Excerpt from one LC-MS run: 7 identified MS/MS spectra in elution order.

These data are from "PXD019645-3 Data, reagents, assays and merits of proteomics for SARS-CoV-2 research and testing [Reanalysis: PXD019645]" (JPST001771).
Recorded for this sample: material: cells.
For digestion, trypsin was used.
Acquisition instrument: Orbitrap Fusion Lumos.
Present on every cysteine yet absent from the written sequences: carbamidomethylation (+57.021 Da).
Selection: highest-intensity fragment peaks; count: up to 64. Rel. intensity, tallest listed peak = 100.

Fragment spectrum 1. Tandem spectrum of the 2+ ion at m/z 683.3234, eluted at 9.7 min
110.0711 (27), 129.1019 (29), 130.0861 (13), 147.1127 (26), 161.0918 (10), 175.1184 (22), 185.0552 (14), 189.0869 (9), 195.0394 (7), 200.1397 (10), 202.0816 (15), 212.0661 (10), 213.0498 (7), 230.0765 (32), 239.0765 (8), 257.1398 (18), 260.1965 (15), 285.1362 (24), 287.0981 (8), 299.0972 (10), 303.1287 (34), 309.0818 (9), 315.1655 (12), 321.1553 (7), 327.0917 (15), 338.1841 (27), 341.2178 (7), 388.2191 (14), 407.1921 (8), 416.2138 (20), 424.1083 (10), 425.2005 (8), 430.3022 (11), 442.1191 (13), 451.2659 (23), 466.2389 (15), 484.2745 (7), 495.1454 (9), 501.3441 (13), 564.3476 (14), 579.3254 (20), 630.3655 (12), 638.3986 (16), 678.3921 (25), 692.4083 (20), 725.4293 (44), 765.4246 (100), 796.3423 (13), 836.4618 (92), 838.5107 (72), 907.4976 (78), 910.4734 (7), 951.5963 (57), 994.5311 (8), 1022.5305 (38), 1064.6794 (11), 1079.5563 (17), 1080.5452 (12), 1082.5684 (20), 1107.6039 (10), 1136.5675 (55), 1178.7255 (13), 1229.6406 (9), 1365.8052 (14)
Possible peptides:
1. DNGGDAASNLLYR	confident
Mods: none | Residues the ladder does not order: D1-N2
Annotated peaks:
110.0711 (27) <?>, 129.1019 (29) <?>, 130.0861 (13) <?>, 147.1127 (26) <?>, 161.0918 (10) <?>, 175.1184 (22) <y1>, 185.0552 (14) <?>, 189.0869 (9) <?>, 195.0394 (7) <?>, 200.1397 (10) <?>, 202.0816 (15) <a2>, 212.0661 (10) <b2-H2O>, 213.0498 (7) <b2-NH3>, 230.0765 (32) <b2>, 239.0765 (8) <?>, 257.1398 (18) <?>, 260.1965 (15) <?>, 285.1362 (24) <?>, 287.0981 (8) <b3>, 299.0972 (10) <?>, 303.1287 (34) <?>, 309.0818 (9) <?>, 315.1655 (12) <int. SNL>, 321.1553 (7) <y2-NH3>, 327.0917 (15) <b4-NH3>, 338.1841 (27) <y2>, 341.2178 (7) <int. NLL>, 388.2191 (14) <?>, 407.1921 (8) <?>, 416.2138 (20) <?>, 424.1083 (10) <?>, 425.2005 (8) <?>, 430.3022 (11) <?>, 442.1191 (13) <b5-NH3>, 451.2659 (23) <y3>, 466.2389 (15) <?>, 484.2745 (7) <?>, 495.1454 (9) <?>, 501.3441 (13) <?>, 564.3476 (14) <y4>, 579.3254 (20) <?>, 630.3655 (12) <?>, 638.3986 (16) <?>, 678.3921 (25) <y5>, 692.4083 (20) <?>, 725.4293 (44) <?>, 765.4246 (100) <y6>, 796.3423 (13) <?>, 836.4618 (92) <y7>, 838.5107 (72) <?>, 907.4976 (78) <y8>, 910.4734 (7) <?>, 951.5963 (57) <?>, 994.5311 (8) <?>, 1022.5305 (38) <y9>, 1064.6794 (11) <?>, 1079.5563 (17) <y10>, 1080.5452 (12) <?>, 1082.5684 (20) <?>, 1107.6039 (10) <?>, 1136.5675 (55) <y11>, 1178.7255 (13) <?>, 1229.6406 (9) <?>, 1365.8052 (14) <?>

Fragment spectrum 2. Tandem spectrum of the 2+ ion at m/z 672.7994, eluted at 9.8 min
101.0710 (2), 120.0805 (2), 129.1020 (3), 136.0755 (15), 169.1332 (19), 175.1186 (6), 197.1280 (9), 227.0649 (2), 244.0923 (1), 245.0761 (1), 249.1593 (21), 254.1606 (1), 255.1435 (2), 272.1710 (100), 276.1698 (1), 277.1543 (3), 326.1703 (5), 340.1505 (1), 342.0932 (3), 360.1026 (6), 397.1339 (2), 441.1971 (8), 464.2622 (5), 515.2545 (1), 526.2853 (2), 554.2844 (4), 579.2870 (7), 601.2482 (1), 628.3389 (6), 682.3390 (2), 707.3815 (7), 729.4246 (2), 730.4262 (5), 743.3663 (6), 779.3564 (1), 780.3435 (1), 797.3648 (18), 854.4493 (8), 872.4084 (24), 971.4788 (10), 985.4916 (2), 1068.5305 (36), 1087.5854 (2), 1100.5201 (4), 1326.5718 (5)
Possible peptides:
1. EDDMFKDFAAR	fairly confident
Mods: none | Residues the ladder does not order: E1-D2, F8-A10
Annotated peaks:
101.0710 (2) <?>, 120.0805 (2) <imm. F>, 129.1020 (3) <?>, 136.0755 (15) <?>, 169.1332 (19) <?>, 175.1186 (6) <y1>, 197.1280 (9) <?>, 227.0649 (2) <b2-H2O>, 244.0923 (1) <?>, 245.0761 (1) <b2>, 249.1593 (21) <?>, 254.1606 (1) <?>, 255.1435 (2) <?>, 272.1710 (100) <?>, 276.1698 (1) <?>, 277.1543 (3) <?>, 326.1703 (5) <?>, 340.1505 (1) <?>, 342.0932 (3) <b3-H2O>, 360.1026 (6) <b3>, 397.1339 (2) <?>, 441.1971 (8) <?>, 464.2622 (5) <y4>, 515.2545 (1) <?>, 526.2853 (2) <?>, 554.2844 (4) <?>, 579.2870 (7) <y5>, 601.2482 (1) <?>, 628.3389 (6) <?>, 682.3390 (2) <?>, 707.3815 (7) <y6>, 729.4246 (2) <?>, 730.4262 (5) <?>, 743.3663 (6) <?>, 779.3564 (1) <?>, 780.3435 (1) <?>, 797.3648 (18) <?>, 854.4493 (8) <y7>, 872.4084 (24) <?>, 971.4788 (10) <?>, 985.4916 (2) <y8>, 1068.5305 (36) <?>, 1087.5854 (2) <?>, 1100.5201 (4) <y9>, 1326.5718 (5) <?>

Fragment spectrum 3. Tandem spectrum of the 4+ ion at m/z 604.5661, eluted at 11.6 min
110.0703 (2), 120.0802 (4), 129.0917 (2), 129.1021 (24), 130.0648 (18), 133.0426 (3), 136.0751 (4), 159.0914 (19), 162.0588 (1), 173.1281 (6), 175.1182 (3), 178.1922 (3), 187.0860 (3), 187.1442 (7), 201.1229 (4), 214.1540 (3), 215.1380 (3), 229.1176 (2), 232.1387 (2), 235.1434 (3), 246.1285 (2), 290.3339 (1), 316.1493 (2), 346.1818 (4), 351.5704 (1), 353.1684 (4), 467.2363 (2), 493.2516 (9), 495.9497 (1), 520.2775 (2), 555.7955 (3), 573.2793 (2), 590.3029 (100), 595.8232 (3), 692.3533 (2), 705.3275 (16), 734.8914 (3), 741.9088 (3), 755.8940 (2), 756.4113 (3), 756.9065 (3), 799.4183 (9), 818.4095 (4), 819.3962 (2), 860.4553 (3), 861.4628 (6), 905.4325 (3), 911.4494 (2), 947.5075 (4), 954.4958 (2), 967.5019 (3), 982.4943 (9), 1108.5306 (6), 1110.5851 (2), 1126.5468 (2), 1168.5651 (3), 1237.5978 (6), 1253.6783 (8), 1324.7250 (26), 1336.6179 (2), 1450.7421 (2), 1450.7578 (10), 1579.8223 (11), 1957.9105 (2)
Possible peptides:
1. TLKPTDRPSSLGAWSLDPFNGR	confident
Mods: none | Residues the ladder does not order: T1-L2, K3-G12
Annotated peaks:
110.0703 (2) <?>, 120.0802 (4) <imm. F>, 129.0917 (2) <?>, 129.1021 (24) <?>, 130.0648 (18) <?>, 133.0426 (3) <?>, 136.0751 (4) <?>, 159.0914 (19) <imm. W>, 162.0588 (1) <?>, 173.1281 (6) <int. SL-CO>, 175.1182 (3) <y1>, 178.1922 (3) <?>, 187.0860 (3) <?>, 187.1442 (7) <a2>, 201.1229 (4) <int. SL>, 214.1540 (3) <?>, 215.1380 (3) <b2>, 229.1176 (2) <int. LD>, 232.1387 (2) <y2>, 235.1434 (3) <?>, 246.1285 (2) <?>, 290.3339 (1) <?>, 316.1493 (2) <int. SLD>, 346.1818 (4) <y3>, 351.5704 (1) <?>, 353.1684 (4) <y6++>, 467.2363 (2) <?>, 493.2516 (9) <y4>, 495.9497 (1) <?>, 520.2775 (2) <?>, 555.7955 (3) <?>, 573.2793 (2) <y5-NH3>, 590.3029 (100) <y5>, 595.8232 (3) <?>, 692.3533 (2) <?>, 705.3275 (16) <y6>, 734.8914 (3) <?>, 741.9088 (3) <?>, 755.8940 (2) <b14++>, 756.4113 (3) <?>, 756.9065 (3) <?>, 799.4183 (9) <b15++>, 818.4095 (4) <y7>, 819.3962 (2) <?>, 860.4553 (3) <?>, 861.4628 (6) <?>, 905.4325 (3) <y8>, 911.4494 (2) <?>, 947.5075 (4) <?>, 954.4958 (2) <?>, 967.5019 (3) <?>, 982.4943 (9) <?>, 1108.5306 (6) <?>, 1110.5851 (2) <?>, 1126.5468 (2) <?>, 1168.5651 (3) <?>, 1237.5978 (6) <?>, 1253.6783 (8) <b12>, 1324.7250 (26) <b13>, 1336.6179 (2) <?>, 1450.7421 (2) <?>, 1450.7578 (10) <?>, 1579.8223 (11) <b15-H2O>, 1957.9105 (2) <?>

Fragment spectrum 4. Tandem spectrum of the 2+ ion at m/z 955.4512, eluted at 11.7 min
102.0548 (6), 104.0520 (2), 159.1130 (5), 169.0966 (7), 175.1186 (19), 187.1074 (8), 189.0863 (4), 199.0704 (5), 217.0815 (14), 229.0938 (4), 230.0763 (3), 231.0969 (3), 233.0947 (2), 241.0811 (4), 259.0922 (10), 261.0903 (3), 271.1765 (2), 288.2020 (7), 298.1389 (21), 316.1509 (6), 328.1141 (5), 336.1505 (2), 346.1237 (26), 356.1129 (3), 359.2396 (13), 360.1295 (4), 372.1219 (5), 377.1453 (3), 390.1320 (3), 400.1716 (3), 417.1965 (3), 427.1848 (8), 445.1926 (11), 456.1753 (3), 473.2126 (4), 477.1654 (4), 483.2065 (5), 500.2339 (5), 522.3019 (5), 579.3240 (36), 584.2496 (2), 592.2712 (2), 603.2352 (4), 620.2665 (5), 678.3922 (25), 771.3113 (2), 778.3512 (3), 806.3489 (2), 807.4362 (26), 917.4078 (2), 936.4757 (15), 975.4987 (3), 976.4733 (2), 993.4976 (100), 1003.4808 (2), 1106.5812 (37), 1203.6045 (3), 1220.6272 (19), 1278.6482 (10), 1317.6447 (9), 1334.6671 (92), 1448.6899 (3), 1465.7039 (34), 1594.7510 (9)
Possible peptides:
1. VSEEMGGNLGEEVGYAIR	confident
Mods: none | Residues the ladder does not order: V1-S2
Annotated peaks:
102.0548 (6) <imm. E>, 104.0520 (2) <imm. M>, 159.1130 (5) <a2>, 169.0966 (7) <b2-H2O>, 175.1186 (19) <y1>, 187.1074 (8) <b2>, 189.0863 (4) <int. SE-CO>, 199.0704 (5) <int. SE-H2O>, 217.0815 (14) <int. SE>, 229.0938 (4) <int. GGN>, 230.0763 (3) <?>, 231.0969 (3) <int. EE-CO>, 233.0947 (2) <int. EM-CO>, 241.0811 (4) <int. EE-H2O>, 259.0922 (10) <int. EE>, 261.0903 (3) <int. EM>, 271.1765 (2) <y2-NH3>, 288.2020 (7) <y2>, 298.1389 (21) <b3-H2O>, 316.1509 (6) <b3>, 328.1141 (5) <int. SEE-H2O>, 336.1505 (2) <?>, 346.1237 (26) <int. SEE>, 356.1129 (3) <?>, 359.2396 (13) <y3>, 360.1295 (4) <?>, 372.1219 (5) <int. EEM-H2O>, 377.1453 (3) <?>, 390.1320 (3) <int. EEM>, 400.1716 (3) <?>, 417.1965 (3) <a4>, 427.1848 (8) <b4-H2O>, 445.1926 (11) <b4>, 456.1753 (3) <?>, 473.2126 (4) <?>, 477.1654 (4) <int. SEEM>, 483.2065 (5) <?>, 500.2339 (5) <?>, 522.3019 (5) <y4>, 579.3240 (36) <y5>, 584.2496 (2) <?>, 592.2712 (2) <?>, 603.2352 (4) <?>, 620.2665 (5) <?>, 678.3922 (25) <y6>, 771.3113 (2) <?>, 778.3512 (3) <?>, 806.3489 (2) <?>, 807.4362 (26) <y7>, 917.4078 (2) <b9>, 936.4757 (15) <y8>, 975.4987 (3) <?>, 976.4733 (2) <y9-NH3>, 993.4976 (100) <y9>, 1003.4808 (2) <?>, 1106.5812 (37) <y10>, 1203.6045 (3) <y11-NH3>, 1220.6272 (19) <y11>, 1278.6482 (10) <?>, 1317.6447 (9) <y13-NH3>, 1334.6671 (92) <y13>, 1448.6899 (3) <y14-NH3>, 1465.7039 (34) <y14>, 1594.7510 (9) <y15>

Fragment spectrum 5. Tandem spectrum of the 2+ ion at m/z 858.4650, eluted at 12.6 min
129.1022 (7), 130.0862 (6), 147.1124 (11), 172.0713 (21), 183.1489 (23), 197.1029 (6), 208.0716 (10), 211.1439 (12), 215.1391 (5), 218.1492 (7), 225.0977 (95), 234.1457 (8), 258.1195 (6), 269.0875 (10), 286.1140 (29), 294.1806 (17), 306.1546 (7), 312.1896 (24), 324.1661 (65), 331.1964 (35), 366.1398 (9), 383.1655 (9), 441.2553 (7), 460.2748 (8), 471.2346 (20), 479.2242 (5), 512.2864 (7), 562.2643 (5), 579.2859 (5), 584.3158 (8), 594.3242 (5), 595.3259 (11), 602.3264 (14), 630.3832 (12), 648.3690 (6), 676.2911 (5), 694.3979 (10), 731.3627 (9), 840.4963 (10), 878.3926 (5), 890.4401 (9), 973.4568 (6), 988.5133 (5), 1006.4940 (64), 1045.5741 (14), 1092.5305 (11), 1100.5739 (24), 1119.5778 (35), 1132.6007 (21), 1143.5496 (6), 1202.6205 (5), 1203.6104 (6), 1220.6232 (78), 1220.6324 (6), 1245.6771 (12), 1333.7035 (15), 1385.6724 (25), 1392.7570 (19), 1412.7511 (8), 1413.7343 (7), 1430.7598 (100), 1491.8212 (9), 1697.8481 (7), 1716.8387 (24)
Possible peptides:
1. SHVFLSGMGGLGLEIAK	confident
Mods: none | Residues the ladder does not order: S1-H2, G7-G10
Annotated peaks:
129.1022 (7) <y1-H2O>, 130.0862 (6) <y1-NH3>, 147.1124 (11) <y1>, 172.0713 (21) <?>, 183.1489 (23) <?>, 197.1029 (6) <a2>, 208.0716 (10) <?>, 211.1439 (12) <?>, 215.1391 (5) <?>, 218.1492 (7) <y2>, 225.0977 (95) <b2>, 234.1457 (8) <?>, 258.1195 (6) <?>, 269.0875 (10) <?>, 286.1140 (29) <?>, 294.1806 (17) <?>, 306.1546 (7) <b3-H2O>, 312.1896 (24) <?>, 324.1661 (65) <b3>, 331.1964 (35) <?>, 366.1398 (9) <?>, 383.1655 (9) <?>, 441.2553 (7) <?>, 460.2748 (8) <y4>, 471.2346 (20) <b4>, 479.2242 (5) <?>, 512.2864 (7) <?>, 562.2643 (5) <?>, 579.2859 (5) <?>, 584.3158 (8) <b5>, 594.3242 (5) <?>, 595.3259 (11) <?>, 602.3264 (14) <?>, 630.3832 (12) <y6>, 648.3690 (6) <?>, 676.2911 (5) <?>, 694.3979 (10) <?>, 731.3627 (9) <?>, 840.4963 (10) <?>, 878.3926 (5) <?>, 890.4401 (9) <?>, 973.4568 (6) <b10>, 988.5133 (5) <?>, 1006.4940 (64) <?>, 1045.5741 (14) <y11>, 1092.5305 (11) <?>, 1100.5739 (24) <?>, 1119.5778 (35) <?>, 1132.6007 (21) <y12>, 1143.5496 (6) <b12>, 1202.6205 (5) <?>, 1203.6104 (6) <?>, 1220.6232 (78) <?>, 1220.6324 (6) <?>, 1245.6771 (12) <y13>, 1333.7035 (15) <?>, 1385.6724 (25) <b14>, 1392.7570 (19) <y14>, 1412.7511 (8) <?>, 1413.7343 (7) <?>, 1430.7598 (100) <?>, 1491.8212 (9) <y15>, 1697.8481 (7) <?>, 1716.8387 (24) <?>

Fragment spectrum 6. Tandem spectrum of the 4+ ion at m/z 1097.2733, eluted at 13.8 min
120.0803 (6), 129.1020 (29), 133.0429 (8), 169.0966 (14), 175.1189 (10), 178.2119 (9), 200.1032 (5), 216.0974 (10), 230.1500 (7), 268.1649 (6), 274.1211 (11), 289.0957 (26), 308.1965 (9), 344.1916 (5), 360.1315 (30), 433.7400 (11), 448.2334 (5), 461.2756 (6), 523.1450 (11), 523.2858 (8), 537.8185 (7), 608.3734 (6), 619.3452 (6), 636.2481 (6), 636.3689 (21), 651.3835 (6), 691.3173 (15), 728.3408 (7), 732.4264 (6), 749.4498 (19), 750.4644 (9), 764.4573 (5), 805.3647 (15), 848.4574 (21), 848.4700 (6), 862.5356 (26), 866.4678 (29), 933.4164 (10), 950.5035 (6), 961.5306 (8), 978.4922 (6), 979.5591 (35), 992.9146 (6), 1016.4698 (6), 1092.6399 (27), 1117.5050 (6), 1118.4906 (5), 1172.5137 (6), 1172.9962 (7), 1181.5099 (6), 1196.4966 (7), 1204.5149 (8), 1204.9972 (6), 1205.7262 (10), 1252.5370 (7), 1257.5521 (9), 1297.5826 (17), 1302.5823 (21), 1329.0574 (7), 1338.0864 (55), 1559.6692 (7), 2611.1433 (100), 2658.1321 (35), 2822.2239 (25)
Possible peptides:
1. NTKPPLSQLLICQAFPAVAQCTLHTDDNATM[+15.9949]QNGGECLR	fairly confident
Mods: oxidation on M31 | Residues the ladder does not order: N1-T2, P4-L6, S7-Q8, C12-A14, P16-V18, A19-N28, T30-M31, G34-E36, C37-L38
Annotated peaks:
120.0803 (6) <imm. F>, 129.1020 (29) <?>, 133.0429 (8) <imm. C(cam)>, 169.0966 (14) <int. PA>, 175.1189 (10) <y1>, 178.2119 (9) <?>, 200.1032 (5) <int. QA>, 216.0974 (10) <b2>, 230.1500 (7) <int. TK>, 268.1649 (6) <int. PAV>, 274.1211 (11) <int. IC>, 289.0957 (26) <int. CQ>, 308.1965 (9) <int. PPL>, 344.1916 (5) <b3>, 360.1315 (30) <int. CQA>, 433.7400 (11) <b8++>, 448.2334 (5) <y3>, 461.2756 (6) <?>, 523.1450 (11) <?>, 523.2858 (8) <int. PPLSQ>, 537.8185 (7) <b10-H2O++>, 608.3734 (6) <?>, 619.3452 (6) <?>, 636.2481 (6) <?>, 636.3689 (21) <int. PPLSQL>, 651.3835 (6) <b6>, 691.3173 (15) <y6>, 728.3408 (7) <?>, 732.4264 (6) <?>, 749.4498 (19) <?>, 750.4644 (9) <?>, 764.4573 (5) <?>, 805.3647 (15) <y7>, 848.4574 (21) <b8-H2O>, 848.4700 (6) <?>, 862.5356 (26) <?>, 866.4678 (29) <b8>, 933.4164 (10) <y8>, 950.5035 (6) <?>, 961.5306 (8) <?>, 978.4922 (6) <?>, 979.5591 (35) <b9>, 992.9146 (6) <?>, 1016.4698 (6) <?>, 1092.6399 (27) <b10>, 1117.5050 (6) <y10-CH4SO>, 1118.4906 (5) <?>, 1172.5137 (6) <?>, 1172.9962 (7) <?>, 1181.5099 (6) <y10>, 1196.4966 (7) <?>, 1204.5149 (8) <y21++>, 1204.9972 (6) <?>, 1205.7262 (10) <b11>, 1252.5370 (7) <y11>, 1257.5521 (9) <?>, 1297.5826 (17) <?>, 1302.5823 (21) <y12-CH4SO>, 1329.0574 (7) <?>, 1338.0864 (55) <y24++>, 1559.6692 (7) <?>, 2611.1433 (100) <?>, 2658.1321 (35) <y24-NH3>, 2822.2239 (25) <y25>

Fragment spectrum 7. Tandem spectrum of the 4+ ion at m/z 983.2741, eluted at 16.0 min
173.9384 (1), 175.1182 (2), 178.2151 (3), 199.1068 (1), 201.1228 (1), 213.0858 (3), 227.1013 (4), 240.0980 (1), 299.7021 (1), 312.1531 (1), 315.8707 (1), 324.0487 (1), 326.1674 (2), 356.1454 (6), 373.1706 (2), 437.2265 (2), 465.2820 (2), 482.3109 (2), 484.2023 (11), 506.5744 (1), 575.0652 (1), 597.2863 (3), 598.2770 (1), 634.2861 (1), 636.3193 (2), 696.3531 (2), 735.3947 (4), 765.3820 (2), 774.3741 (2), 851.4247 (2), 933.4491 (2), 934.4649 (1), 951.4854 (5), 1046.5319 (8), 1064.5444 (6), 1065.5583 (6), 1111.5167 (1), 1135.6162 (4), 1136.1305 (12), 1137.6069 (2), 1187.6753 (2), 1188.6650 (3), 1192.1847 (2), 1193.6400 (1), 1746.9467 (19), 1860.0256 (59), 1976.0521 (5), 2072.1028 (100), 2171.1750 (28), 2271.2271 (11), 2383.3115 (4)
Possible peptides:
1. LWHQAVDTLPEEQLVVPDLPTCALPRPWSVPPLR	fairly confident
Mods: only the fixed ones | Residues the ladder does not order: L1-H3, Q4-A5, D7-T8, P10-Q13, P17-D18, P20-V30, P31-L33
Annotated peaks:
173.9384 (1) <?>, 175.1182 (2) <y1>, 178.2151 (3) <?>, 199.1068 (1) <int. PT>, 201.1228 (1) <?>, 213.0858 (3) <int. PD>, 227.1013 (4) <int. PE>, 240.0980 (1) <?>, 299.7021 (1) <?>, 312.1531 (1) <int. VPD>, 315.8707 (1) <?>, 324.0487 (1) <?>, 326.1674 (2) <int. PDL>, 356.1454 (6) <int. PEE>, 373.1706 (2) <?>, 437.2265 (2) <b3>, 465.2820 (2) <y4-NH3>, 482.3109 (2) <y4>, 484.2023 (11) <int. PEEQ>, 506.5744 (1) <?>, 575.0652 (1) <?>, 597.2863 (3) <int. PEEQL>, 598.2770 (1) <?>, 634.2861 (1) <?>, 636.3193 (2) <b5>, 696.3531 (2) <int. PEEQLV>, 735.3947 (4) <b6>, 765.3820 (2) <b13-H2O++>, 774.3741 (2) <b13++>, 851.4247 (2) <?>, 933.4491 (2) <b8-H2O>, 934.4649 (1) <?>, 951.4854 (5) <b8>, 1046.5319 (8) <b9-H2O>, 1064.5444 (6) <b9>, 1065.5583 (6) <?>, 1111.5167 (1) <?>, 1135.6162 (4) <y20++>, 1136.1305 (12) <?>, 1137.6069 (2) <?>, 1187.6753 (2) <y10-NH3>, 1188.6650 (3) <?>, 1192.1847 (2) <y21++>, 1193.6400 (1) <?>, 1746.9467 (19) <y15>, 1860.0256 (59) <y16>, 1976.0521 (5) <?>, 2072.1028 (100) <y18>, 2171.1750 (28) <y19>, 2271.2271 (11) <?>, 2383.3115 (4) <y21>